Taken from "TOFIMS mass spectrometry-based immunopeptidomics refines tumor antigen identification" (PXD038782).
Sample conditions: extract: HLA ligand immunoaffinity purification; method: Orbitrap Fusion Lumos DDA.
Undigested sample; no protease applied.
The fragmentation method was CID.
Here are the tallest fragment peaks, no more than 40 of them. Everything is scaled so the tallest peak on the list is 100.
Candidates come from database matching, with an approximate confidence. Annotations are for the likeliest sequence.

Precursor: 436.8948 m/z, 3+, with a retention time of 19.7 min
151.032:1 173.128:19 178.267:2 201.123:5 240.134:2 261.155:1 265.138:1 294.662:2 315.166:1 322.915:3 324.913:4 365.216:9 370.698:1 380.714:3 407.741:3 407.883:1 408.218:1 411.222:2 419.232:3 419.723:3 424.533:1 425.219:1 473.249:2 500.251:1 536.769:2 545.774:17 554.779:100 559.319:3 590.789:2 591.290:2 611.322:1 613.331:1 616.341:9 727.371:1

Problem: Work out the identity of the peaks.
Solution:
mz,ion
411.222,y3
473.249,y8^2+
554.779,y9^2+
611.322,y10^2+
407.883,y10^3+
201.123,b2
500.251,b9^2+
545.774,y9-H2O^2+
173.128,a2
408.218,y10^3+ isotope

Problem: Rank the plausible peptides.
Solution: SIYRGPSHTYK
Chance of being right: 99%
Alternatives: none found